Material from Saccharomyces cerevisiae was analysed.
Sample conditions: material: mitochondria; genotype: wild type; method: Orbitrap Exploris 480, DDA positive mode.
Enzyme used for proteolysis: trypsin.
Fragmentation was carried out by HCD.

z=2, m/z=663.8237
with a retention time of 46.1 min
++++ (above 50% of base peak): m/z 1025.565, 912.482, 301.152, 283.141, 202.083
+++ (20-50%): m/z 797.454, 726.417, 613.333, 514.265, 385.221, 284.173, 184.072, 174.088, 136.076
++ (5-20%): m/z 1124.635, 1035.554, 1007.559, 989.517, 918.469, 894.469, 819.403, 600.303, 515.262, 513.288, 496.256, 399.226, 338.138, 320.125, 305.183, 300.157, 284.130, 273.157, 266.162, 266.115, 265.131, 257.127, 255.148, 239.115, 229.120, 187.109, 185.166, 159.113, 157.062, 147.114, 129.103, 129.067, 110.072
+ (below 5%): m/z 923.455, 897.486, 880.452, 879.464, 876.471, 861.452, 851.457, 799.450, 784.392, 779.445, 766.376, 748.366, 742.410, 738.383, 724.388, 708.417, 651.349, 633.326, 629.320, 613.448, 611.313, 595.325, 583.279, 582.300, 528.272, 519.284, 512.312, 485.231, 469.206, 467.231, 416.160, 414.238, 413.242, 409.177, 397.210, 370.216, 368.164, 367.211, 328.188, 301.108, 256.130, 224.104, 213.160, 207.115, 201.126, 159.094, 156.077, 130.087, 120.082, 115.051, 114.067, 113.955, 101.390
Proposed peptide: SSYAVWNDVTGK
P(correct): 90%
Mods: none
Formula: C59H87N15O20
Intensity explained: 11%
Cleavages seen: 7 of 11
Source protein: Ketol-acid reductoisomerase, mitochondrial (ILV5, P06168)
Position in protein: 215-226
Organism: Saccharomyces cerevisiae
Order not fixed by the main ion series: S1-Y3, D8-V9, T10-G11
Ions assigned: 129.10 y(1)-H2O; 130.09 y(1)-NH3; 136.08 imm. Y; 147.11 y(1); 157.06 b(2)-H2O; 159.09 imm. W; 187.11 y(2)-NH3; 305.18 y(3); 320.13 b(3)-H2O; 338.14 b(3); 409.18 b(4); 519.28 y(5); 611.31 y(11)-H2O++; 633.33 y(6); 819.40 y(7); 918.47 y(8); 989.52 y(9)